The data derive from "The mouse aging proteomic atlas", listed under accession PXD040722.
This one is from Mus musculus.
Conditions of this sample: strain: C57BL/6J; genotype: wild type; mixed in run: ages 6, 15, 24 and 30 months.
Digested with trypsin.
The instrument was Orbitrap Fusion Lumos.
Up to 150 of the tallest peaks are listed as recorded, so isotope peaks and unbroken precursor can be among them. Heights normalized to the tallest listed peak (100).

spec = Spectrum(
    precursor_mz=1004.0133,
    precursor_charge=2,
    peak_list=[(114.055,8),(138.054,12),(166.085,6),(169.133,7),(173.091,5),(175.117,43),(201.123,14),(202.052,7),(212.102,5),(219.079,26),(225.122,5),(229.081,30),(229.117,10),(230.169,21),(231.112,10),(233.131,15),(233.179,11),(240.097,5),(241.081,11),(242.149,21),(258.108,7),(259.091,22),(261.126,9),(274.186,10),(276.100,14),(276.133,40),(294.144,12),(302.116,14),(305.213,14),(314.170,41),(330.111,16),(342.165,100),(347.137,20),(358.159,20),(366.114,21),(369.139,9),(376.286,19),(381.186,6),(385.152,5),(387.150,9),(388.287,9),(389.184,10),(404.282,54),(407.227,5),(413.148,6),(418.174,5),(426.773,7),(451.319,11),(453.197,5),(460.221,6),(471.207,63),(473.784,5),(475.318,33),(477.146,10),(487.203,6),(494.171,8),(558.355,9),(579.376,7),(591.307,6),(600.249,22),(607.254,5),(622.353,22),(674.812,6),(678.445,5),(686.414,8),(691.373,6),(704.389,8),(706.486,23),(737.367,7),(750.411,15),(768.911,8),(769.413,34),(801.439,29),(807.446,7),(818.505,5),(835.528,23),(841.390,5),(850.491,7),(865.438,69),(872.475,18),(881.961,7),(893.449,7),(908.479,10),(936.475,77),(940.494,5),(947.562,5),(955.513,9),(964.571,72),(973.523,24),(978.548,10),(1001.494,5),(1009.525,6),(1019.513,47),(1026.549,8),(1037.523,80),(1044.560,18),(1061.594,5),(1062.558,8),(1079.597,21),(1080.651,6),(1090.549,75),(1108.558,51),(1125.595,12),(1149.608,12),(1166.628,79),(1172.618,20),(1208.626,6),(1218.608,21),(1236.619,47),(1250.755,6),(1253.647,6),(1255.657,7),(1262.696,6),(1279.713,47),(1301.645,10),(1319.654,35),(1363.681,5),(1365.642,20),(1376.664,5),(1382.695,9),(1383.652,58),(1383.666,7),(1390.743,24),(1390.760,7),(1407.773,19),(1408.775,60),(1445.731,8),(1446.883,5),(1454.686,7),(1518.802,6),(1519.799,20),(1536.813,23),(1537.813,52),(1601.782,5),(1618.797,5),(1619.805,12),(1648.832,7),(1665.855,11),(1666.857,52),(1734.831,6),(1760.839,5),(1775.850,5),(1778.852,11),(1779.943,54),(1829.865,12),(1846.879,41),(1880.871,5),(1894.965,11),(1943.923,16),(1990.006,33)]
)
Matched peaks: 175.117 = y(1)+; 274.186 = y(2)+; 706.486 = y(3)+; 835.528 = y(4)+; 964.571 = y(5)+; 1079.597 = y(6)+; 1166.628 = y(7)+; 1279.713 = y(8)+; 1407.773 = y(9)+; 704.389 = y(9)++; 1536.813 = y(10)+; 768.911 = y(10)++; 1665.855 = y(11)+; 114.055 = b(1)+; 229.081 = b(2)+; 342.165 = b(3)+; 471.207 = b(4)+; 600.249 = b(5)+; 841.390 = b(7)+; 818.505 = y(4)-NH3+; 1061.594 = y(6)-H2O+; 1149.608 = y(7)-NH3+; 1262.696 = y(8)-NH3+; 1390.743 = y(9)-NH3+; 1518.802 = y(10)-H2O+; 1519.799 = y(10)-NH3+; 1648.832 = y(11)-NH3+; 453.197 = b(4)-H2O+; 314.170 = a(3)+; 358.159 = internal DLE; 369.139 = internal EEQ-H2O; 387.150 = internal EEQ; 487.203 = internal DLEE; 305.213 = whole tag
Assignment: [Acetyl]-ADLEEQLSDEEK[TMTpro]VR [0.99]
Mods: acetylation on the N-terminus and a TMTpro tag on K12
Calculated mass: 2006.0129 Da
Precursor mass error: -0.4 ppm
Share of listed intensity explained: 29%
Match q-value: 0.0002
From protein: F-actin-capping protein subunit alpha-2 (Capza2, P47754)
Position in protein: 2-15
Protein's organism: Mus musculus